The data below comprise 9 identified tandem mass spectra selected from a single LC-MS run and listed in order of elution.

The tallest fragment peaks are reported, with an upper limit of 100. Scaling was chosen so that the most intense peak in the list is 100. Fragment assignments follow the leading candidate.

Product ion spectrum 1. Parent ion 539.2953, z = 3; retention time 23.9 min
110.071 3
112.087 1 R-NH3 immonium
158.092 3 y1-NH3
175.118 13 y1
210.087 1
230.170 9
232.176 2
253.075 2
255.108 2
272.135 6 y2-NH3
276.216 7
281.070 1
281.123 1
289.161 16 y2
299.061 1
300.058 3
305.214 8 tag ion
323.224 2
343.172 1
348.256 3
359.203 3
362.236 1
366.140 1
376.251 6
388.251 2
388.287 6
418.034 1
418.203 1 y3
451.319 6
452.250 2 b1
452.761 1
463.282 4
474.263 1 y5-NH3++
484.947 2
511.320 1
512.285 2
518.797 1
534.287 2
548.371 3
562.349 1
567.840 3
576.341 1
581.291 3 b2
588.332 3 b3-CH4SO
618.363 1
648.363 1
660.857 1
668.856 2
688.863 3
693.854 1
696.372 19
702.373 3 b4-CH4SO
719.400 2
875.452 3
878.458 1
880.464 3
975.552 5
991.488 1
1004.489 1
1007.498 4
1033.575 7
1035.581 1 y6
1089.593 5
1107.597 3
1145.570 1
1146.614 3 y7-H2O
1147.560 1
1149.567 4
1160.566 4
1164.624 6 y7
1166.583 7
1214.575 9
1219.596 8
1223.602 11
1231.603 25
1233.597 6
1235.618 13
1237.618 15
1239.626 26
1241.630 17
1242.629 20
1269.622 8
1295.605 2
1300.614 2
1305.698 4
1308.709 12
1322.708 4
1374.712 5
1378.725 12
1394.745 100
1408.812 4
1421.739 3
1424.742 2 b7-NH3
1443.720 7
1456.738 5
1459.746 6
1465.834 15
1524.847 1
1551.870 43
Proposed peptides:
#1 [TMTpro]-M[Oxidation]EANK[TMTpro]ENR (fairly high)
Measured neutral mass: 1614.864 Da

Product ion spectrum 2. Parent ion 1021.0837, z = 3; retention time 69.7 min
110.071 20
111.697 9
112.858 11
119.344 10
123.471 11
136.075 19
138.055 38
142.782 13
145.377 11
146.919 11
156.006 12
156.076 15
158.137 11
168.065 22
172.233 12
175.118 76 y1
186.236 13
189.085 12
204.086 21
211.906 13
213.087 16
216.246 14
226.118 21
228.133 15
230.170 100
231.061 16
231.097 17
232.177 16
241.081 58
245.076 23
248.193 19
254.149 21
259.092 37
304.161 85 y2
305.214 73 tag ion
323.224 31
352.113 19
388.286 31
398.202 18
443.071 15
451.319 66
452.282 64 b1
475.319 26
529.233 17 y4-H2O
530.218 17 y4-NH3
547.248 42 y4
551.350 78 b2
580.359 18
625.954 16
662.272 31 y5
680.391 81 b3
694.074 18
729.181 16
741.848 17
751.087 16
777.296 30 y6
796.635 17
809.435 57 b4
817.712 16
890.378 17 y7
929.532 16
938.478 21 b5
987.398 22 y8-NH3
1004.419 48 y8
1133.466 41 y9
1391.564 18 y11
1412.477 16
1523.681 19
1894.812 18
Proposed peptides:
#1 [TMTpro]-FVEEEDDDEEEEEENLDDQDER (high)
Measured neutral mass: 3060.229 Da

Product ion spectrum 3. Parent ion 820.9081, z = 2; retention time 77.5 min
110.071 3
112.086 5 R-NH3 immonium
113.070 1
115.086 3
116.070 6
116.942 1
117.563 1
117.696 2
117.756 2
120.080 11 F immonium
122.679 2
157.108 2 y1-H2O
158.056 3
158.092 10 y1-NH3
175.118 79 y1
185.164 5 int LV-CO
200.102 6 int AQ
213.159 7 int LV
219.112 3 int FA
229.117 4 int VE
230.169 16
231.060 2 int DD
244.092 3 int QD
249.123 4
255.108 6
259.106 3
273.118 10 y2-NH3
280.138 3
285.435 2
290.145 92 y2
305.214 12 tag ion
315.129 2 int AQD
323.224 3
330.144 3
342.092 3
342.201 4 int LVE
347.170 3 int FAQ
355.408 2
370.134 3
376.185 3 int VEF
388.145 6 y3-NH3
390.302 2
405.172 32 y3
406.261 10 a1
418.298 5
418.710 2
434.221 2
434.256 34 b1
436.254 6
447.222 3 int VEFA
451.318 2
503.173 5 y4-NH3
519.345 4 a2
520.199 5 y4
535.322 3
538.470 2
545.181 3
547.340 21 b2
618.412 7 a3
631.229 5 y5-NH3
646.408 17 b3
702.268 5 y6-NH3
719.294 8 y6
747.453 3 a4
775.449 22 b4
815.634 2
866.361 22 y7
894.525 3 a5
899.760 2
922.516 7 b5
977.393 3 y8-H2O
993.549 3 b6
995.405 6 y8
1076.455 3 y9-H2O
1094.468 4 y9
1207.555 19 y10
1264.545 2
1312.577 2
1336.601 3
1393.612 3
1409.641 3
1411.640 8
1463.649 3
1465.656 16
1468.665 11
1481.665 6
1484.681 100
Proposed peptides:
#1 [TMTpro]-ELVEFAQDDDR (high)
Measured neutral mass: 1639.802 Da

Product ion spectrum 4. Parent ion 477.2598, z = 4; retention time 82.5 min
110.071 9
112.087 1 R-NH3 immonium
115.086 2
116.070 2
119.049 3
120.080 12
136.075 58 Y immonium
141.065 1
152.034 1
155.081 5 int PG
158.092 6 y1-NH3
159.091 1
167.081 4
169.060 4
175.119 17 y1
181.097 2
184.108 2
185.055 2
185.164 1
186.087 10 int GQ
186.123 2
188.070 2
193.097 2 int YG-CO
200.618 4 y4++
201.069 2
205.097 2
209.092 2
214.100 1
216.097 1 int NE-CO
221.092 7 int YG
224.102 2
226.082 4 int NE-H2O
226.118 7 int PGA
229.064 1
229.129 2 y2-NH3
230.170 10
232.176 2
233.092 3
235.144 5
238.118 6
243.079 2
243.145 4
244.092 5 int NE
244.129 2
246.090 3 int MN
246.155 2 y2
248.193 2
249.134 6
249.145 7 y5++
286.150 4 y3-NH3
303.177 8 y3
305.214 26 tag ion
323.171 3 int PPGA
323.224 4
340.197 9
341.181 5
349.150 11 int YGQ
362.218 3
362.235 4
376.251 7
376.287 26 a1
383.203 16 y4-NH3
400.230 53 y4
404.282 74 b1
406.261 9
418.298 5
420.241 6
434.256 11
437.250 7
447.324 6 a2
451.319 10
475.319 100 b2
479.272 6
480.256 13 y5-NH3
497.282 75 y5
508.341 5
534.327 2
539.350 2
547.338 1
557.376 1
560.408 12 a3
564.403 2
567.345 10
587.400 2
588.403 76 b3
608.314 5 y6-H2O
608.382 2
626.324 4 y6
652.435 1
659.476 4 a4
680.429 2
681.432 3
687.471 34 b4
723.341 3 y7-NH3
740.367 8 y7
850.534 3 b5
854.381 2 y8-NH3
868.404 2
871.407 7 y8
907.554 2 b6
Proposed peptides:
#1 [TMTpro]-VALVYGQMNEPPGAR (high)
Measured neutral mass: 1905.010 Da

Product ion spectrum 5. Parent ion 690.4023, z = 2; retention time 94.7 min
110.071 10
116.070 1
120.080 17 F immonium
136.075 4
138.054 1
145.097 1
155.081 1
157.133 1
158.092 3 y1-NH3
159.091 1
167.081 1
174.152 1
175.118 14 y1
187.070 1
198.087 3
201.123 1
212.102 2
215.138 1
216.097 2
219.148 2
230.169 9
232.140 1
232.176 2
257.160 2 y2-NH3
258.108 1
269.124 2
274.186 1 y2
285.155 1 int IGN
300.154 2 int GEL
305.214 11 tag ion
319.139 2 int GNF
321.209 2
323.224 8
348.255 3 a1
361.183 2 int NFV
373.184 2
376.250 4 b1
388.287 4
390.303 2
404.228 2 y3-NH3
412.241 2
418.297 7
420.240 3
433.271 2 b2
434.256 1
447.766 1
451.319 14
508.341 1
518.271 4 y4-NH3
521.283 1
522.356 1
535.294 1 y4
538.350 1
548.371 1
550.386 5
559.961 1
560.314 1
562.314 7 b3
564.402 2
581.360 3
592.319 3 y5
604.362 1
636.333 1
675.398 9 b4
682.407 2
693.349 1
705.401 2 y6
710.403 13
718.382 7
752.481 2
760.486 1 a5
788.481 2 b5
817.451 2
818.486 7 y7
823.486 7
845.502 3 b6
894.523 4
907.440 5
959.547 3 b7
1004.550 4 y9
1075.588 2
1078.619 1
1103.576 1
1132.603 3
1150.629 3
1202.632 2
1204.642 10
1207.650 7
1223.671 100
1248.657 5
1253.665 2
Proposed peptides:
#1 [TMTpro]-AGELIGNFVR (high)
Measured neutral mass: 1378.790 Da

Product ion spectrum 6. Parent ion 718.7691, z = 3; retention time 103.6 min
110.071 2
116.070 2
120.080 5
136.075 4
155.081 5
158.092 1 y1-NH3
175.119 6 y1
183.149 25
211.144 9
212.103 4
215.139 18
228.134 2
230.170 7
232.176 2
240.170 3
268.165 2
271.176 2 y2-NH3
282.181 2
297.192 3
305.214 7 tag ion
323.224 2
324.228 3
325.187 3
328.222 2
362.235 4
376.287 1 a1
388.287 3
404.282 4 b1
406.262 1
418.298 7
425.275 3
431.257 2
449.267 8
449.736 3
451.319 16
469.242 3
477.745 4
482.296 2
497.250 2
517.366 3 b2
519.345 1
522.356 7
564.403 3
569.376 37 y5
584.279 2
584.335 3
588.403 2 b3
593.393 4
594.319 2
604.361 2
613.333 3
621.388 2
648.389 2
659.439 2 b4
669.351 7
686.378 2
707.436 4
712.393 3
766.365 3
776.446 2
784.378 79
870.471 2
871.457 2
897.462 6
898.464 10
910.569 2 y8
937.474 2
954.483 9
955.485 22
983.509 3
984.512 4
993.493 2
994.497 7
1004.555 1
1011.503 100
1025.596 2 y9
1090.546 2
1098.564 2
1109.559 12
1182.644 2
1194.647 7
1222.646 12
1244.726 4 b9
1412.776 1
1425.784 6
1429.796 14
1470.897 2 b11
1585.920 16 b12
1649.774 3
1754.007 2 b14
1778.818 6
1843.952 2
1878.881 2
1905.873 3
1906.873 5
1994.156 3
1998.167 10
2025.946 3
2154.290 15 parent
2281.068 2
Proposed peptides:
#1 [TMTpro]-VIAATNRVDILDPALLR (fairly high)
Measured neutral mass: 2153.285 Da

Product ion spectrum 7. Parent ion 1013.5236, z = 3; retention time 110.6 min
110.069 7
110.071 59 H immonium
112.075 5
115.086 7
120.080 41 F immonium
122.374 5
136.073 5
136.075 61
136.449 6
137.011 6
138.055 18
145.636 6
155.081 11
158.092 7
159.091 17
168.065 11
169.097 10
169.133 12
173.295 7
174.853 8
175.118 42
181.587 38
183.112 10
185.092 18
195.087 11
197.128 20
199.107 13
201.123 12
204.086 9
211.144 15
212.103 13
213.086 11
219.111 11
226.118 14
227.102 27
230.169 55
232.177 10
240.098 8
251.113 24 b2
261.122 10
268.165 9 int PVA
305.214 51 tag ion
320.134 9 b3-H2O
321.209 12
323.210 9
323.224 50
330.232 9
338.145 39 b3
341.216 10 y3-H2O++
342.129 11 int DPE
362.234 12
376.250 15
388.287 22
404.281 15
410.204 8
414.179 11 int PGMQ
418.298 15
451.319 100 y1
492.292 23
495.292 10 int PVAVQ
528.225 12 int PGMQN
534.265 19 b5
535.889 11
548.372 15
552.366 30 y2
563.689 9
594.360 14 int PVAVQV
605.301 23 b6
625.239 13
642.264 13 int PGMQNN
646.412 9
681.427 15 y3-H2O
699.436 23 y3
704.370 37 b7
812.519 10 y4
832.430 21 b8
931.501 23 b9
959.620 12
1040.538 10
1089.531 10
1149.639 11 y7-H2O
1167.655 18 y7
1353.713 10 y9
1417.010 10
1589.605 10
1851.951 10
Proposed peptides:
#1 [Acetyl]-AHSPVAVQVPGMQNNIADPEELFTK[TMTpro] (high)
Measured neutral mass: 3037.549 Da

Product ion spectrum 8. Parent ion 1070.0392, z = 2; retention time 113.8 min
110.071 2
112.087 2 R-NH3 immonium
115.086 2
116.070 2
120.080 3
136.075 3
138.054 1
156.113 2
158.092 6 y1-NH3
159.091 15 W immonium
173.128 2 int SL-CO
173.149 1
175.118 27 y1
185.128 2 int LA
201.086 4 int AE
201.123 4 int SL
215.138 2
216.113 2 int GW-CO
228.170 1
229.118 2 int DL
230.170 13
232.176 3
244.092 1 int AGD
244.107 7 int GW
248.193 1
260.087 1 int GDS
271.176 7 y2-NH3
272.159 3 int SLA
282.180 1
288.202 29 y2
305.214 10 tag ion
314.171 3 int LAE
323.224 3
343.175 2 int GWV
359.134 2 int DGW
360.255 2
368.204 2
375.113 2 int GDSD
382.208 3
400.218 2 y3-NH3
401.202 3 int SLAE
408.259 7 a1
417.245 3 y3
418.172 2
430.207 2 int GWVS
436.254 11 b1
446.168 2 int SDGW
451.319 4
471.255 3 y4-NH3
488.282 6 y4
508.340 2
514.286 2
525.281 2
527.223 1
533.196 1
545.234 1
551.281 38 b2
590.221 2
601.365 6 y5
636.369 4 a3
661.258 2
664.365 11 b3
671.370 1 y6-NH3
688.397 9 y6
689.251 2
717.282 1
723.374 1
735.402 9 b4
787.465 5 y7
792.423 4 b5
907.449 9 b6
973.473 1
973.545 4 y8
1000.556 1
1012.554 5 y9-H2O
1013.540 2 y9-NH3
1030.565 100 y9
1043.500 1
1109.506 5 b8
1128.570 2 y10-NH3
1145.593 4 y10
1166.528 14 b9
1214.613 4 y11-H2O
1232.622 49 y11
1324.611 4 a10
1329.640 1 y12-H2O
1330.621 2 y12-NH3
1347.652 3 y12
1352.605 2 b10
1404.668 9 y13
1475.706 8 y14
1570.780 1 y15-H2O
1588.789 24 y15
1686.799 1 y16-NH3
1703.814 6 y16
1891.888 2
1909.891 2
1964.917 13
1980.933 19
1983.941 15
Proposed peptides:
#1 [TMTpro]-MDLAGDSDGWVSLAELR (high)
Measured neutral mass: 2138.064 Da

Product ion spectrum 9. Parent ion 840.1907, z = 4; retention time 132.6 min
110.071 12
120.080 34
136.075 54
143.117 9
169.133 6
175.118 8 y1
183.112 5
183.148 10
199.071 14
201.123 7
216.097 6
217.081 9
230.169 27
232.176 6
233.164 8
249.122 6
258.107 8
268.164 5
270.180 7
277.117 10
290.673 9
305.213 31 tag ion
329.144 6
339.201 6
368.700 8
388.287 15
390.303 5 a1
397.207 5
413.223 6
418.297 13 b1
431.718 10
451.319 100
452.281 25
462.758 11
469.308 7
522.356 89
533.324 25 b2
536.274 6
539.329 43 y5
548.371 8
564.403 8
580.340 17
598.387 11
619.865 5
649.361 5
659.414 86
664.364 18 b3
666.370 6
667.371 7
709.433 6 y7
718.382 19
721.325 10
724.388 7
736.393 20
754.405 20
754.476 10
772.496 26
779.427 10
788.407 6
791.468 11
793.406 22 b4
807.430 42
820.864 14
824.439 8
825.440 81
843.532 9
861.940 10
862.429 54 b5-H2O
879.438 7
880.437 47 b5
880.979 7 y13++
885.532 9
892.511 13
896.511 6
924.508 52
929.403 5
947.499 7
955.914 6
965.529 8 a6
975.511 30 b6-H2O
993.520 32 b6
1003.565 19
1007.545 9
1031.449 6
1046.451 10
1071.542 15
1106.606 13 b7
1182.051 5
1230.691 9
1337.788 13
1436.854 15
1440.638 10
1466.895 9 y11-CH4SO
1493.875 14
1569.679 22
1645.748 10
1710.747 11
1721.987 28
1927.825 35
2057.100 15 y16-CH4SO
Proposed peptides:
#1 [TMTpro]-IDMESLLMC[Carbamidomethyl]TVDDLK[TMTpro]EM[Oxidation]GIPLGPR (fairly high)
Measured neutral mass: 3356.734 Da

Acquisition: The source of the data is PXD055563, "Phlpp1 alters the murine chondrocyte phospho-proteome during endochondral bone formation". The analysed material came from Mus musculus. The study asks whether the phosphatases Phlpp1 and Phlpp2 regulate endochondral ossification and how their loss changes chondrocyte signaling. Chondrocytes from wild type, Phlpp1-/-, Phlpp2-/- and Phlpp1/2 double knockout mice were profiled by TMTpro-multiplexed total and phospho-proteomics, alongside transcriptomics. Sample details: material: chondrocytes; extract: total protein (unenriched); fraction: 11. Proteins were cut into peptides with trypsin. Instrument of acquisition: Orbitrap Fusion Lumos.